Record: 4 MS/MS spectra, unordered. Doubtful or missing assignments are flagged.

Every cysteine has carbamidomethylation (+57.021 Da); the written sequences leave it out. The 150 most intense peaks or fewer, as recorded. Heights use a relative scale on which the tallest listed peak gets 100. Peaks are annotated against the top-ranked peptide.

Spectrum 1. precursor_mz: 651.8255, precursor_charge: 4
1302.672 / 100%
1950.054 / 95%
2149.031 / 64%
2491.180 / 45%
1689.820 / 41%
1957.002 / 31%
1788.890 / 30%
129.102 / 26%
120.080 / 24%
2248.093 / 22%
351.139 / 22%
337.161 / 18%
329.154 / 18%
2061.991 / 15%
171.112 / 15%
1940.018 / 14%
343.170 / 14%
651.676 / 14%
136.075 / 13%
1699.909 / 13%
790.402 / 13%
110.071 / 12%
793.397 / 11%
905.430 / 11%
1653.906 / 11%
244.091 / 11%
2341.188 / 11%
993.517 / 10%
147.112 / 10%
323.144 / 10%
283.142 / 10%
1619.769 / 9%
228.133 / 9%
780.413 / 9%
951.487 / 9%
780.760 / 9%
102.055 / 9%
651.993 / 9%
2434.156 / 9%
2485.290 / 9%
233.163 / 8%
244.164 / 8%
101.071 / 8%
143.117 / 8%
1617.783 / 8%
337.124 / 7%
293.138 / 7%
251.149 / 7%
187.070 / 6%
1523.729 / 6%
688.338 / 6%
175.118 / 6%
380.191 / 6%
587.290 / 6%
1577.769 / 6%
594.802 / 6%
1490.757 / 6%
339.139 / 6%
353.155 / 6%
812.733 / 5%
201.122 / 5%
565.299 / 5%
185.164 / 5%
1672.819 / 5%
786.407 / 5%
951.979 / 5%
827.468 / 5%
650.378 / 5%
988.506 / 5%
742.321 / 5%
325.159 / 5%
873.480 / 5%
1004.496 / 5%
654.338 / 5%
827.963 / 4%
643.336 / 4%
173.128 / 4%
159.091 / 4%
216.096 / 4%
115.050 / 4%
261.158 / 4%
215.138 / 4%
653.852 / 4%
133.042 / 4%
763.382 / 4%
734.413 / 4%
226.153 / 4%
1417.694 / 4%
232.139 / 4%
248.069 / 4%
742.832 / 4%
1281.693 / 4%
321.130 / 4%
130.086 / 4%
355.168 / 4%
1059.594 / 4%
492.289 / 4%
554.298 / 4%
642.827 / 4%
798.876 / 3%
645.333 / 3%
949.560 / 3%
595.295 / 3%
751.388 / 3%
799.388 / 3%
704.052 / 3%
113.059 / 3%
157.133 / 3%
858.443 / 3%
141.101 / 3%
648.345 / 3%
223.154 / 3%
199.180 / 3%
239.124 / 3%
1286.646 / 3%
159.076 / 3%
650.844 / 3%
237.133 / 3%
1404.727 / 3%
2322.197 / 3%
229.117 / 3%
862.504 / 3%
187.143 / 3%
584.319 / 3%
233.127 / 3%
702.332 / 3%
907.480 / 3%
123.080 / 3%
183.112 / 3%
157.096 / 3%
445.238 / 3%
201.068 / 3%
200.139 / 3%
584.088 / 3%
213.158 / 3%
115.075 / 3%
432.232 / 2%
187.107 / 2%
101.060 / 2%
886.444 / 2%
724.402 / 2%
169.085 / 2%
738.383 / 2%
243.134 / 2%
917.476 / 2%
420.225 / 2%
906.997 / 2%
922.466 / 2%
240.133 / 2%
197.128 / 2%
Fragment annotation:
101.07	immonium Q
102.06	immonium E
129.10	y1-H2O+
130.09	y1-NH3+
133.04	immonium C(cam)
143.12	a2+
147.11	y1+
171.11	b2+
200.14	a3+
228.13	b3+
244.09	int. GGE
420.23	y3+
951.49	y16++
1689.82	y14+
1788.89	y15+
2061.99	y17+
2149.03	y18+
2248.09	y19+
2434.16	y21+
2491.18	y22+
Peptide matches:
  LGGEVSCLVAGTKCDK(cr)VVQDLCK	0.20
  LGGEVSCLVAGTKCDKVVQDLCK(cr)	0.05
  LGGEVSCLVAGTK(cr)CDKVVQDLCK	0.05
Same sequence; the site is what is uncertain.

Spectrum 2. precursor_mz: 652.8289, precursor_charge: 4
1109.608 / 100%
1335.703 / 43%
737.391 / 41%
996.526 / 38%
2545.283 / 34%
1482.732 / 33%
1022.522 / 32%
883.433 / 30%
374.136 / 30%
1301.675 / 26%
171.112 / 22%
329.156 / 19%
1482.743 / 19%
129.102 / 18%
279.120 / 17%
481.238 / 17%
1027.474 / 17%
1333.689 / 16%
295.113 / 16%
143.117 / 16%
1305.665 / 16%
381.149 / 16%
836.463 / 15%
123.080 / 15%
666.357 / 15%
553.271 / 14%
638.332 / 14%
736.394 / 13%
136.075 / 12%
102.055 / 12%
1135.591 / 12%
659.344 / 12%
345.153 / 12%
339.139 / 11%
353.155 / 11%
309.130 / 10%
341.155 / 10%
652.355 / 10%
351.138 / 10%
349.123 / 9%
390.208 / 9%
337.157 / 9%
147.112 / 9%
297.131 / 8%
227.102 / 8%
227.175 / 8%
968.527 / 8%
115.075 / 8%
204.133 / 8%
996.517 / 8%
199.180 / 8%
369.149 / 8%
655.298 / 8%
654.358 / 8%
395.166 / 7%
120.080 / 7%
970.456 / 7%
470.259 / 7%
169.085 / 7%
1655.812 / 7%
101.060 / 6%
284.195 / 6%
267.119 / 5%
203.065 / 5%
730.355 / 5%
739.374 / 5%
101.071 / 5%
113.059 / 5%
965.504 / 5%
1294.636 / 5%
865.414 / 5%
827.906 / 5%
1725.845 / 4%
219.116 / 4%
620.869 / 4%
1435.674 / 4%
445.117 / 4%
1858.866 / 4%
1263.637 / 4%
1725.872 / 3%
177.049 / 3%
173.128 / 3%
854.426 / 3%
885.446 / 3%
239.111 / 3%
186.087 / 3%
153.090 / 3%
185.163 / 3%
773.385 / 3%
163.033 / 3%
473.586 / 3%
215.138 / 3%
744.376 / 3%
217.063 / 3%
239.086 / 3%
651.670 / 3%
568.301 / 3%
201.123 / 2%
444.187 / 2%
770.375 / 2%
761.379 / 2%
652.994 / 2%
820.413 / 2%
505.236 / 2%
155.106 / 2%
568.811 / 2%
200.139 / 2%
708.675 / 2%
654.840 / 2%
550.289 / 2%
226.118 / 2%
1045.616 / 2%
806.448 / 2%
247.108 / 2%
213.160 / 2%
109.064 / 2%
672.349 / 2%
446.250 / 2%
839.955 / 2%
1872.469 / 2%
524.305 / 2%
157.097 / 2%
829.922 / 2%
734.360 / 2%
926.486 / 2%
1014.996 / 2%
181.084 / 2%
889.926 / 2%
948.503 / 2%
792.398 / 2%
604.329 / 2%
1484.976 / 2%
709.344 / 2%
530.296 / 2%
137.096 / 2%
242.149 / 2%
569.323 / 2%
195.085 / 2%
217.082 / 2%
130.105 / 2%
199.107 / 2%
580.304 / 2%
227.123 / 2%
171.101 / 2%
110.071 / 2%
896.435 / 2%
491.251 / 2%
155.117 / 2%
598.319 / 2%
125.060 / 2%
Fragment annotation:
102.06	immonium E
110.07	immonium H
129.10	y1-H2O+
130.11	y1-H2O+ isotope
136.08	immonium Y
147.11	y1+
204.13	y2+
239.11	b2+
481.24	y4+
580.30	y5+
659.34	b11-H2O++
736.39	y7+
827.91	b14++
854.43	y16-H2O++
883.43	b7+
968.53	a8+
996.53	b8+
1015.00	b18++
1045.62	b9-CH4SO+
1109.61	b9+
1335.70	b11+
1725.85	y16+
Peptide matches:
  THLRDM(ox)IILPEM(diox)VGSMVGVYNGK	0.75
  THLRDM(ox)IILPEMVGSM(diox)VGVYNGK	0.10
Same sequence; the site is what is uncertain.

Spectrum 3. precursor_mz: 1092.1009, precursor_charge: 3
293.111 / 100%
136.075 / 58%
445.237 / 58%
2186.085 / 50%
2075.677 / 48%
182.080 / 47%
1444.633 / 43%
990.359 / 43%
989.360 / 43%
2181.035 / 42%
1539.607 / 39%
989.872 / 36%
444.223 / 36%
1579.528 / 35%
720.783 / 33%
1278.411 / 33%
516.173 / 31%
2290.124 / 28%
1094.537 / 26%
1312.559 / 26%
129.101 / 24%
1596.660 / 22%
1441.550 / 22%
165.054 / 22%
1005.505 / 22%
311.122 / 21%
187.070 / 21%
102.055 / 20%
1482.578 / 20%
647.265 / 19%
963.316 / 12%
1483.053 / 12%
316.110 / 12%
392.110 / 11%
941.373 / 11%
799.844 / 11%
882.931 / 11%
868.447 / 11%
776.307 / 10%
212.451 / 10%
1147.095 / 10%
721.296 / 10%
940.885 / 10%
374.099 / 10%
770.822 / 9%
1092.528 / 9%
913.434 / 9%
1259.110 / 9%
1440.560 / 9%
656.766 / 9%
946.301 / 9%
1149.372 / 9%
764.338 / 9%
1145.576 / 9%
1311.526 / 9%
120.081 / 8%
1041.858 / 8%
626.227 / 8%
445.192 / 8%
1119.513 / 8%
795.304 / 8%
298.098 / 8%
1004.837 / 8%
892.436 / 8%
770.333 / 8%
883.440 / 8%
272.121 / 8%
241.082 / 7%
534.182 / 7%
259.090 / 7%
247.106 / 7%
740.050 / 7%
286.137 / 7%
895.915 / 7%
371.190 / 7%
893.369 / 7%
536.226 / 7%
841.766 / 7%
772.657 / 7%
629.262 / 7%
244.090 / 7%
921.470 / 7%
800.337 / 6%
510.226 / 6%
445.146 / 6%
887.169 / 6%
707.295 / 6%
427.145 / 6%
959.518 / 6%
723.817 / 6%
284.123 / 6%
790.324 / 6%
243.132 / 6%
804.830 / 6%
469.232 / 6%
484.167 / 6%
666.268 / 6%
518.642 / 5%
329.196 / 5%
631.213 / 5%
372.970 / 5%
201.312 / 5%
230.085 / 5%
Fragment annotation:
102.06	a1+
136.08	immonium Y
182.08	y1+
244.09	int. GEG
272.12	int. GVD
286.14	int. EVG
293.11	y2-H2O+
298.10	int. EGE-H2O
311.12	y2+
316.11	int. EGE
371.19	int. VGVD
374.10	b3-H2O+
392.11	b3+
510.23	b9++
516.17	b5-H2O+
534.18	b5+
626.23	y5+
629.26	b6-H2O+
647.27	b6+
720.78	b12++
770.33	b13++
776.31	b7+
790.32	b14-NH3++
940.89	b17-NH3++
963.32	y8+
1149.37	y10+
1278.41	y11+
1311.53	b11+
1440.56	b12+
1482.58	b27++
1579.53	y14+
1596.66	b14+
Peptide matches:
  EDM(ox)AALEKDYEEVGVDSVEGEGEEEGEEY and a sodium ion in place of a proton (+21.982 Da), position not fixed by the fragments	0.90

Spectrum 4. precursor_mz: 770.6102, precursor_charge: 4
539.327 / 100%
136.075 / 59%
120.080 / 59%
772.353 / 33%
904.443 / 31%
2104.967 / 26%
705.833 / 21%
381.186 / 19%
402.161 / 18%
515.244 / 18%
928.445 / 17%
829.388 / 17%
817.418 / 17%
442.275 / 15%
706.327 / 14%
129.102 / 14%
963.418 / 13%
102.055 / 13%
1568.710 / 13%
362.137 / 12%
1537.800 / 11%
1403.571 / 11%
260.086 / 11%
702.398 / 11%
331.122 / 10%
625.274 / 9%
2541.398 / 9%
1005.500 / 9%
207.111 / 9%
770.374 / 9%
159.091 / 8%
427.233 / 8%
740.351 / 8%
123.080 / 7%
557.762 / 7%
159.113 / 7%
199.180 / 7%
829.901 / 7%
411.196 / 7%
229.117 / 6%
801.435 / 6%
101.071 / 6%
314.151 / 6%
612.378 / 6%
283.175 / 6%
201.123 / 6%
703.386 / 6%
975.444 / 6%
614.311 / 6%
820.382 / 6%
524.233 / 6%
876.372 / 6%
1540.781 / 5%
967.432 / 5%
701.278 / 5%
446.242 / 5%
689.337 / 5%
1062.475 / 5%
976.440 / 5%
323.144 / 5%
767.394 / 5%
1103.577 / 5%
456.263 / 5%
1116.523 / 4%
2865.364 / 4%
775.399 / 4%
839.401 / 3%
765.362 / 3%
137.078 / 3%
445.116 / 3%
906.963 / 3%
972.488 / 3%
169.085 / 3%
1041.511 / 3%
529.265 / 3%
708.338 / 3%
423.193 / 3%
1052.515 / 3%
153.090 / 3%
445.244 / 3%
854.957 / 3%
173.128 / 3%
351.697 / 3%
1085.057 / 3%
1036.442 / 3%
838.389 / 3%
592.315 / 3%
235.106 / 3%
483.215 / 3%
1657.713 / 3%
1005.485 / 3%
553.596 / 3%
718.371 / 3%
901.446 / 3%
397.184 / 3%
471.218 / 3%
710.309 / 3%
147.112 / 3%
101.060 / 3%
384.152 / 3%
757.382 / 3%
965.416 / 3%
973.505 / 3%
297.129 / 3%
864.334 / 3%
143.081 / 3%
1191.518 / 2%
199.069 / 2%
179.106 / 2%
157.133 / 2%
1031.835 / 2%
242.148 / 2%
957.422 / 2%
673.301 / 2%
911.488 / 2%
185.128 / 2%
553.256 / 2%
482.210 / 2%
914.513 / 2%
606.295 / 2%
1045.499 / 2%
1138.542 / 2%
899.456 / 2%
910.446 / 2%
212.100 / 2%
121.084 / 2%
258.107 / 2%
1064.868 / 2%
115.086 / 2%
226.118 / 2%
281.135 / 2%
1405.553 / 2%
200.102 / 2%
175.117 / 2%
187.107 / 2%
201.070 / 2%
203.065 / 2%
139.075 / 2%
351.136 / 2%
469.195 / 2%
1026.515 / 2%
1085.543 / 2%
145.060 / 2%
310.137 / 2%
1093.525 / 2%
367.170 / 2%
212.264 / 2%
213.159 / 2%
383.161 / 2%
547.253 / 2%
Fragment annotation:
102.06	immonium E
115.09	int. AA-CO
120.08	immonium F
121.08	immonium F isotope
136.08	immonium Y
137.08	immonium Y isotope
143.08	int. AA
145.06	b2+
157.13	int. AI-CO
175.12	y1+
185.13	int. AI
201.12	int. VE-CO
203.07	int. SD
207.11	int. SF-CO
213.16	int. IV
229.12	int. VE
235.11	int. SF
258.11	int. DAA
260.09	b3+
331.12	b4+
351.70	y6++
362.14	int. VDM(ox)
384.15	b5-H2O+
402.16	b5+
442.28	y4+
515.24	b6+
539.33	y5+
614.31	b7+
702.40	y6+
705.83	y25++++
817.42	y7+
876.37	b9+
904.44	y8+
957.42	b10-H2O+
967.43	y16-NH3++
975.44	b10+
976.44	b10+ isotope
1093.53	y19-H2O++
1138.54	y10+
1657.71	y14+
2104.97	y18+
Peptide matches:
  SGDAAIVDM(ox)VPGK(cr)PMCVESFSDYPPLGR	0.40

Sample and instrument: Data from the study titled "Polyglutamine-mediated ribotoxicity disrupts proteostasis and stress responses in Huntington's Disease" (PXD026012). Species listed for the study: Homo sapiens and Mus musculus. The protease used was trypsin. Where isotope peaks gave a fragment's charge, it was converted to its singly charged m/z.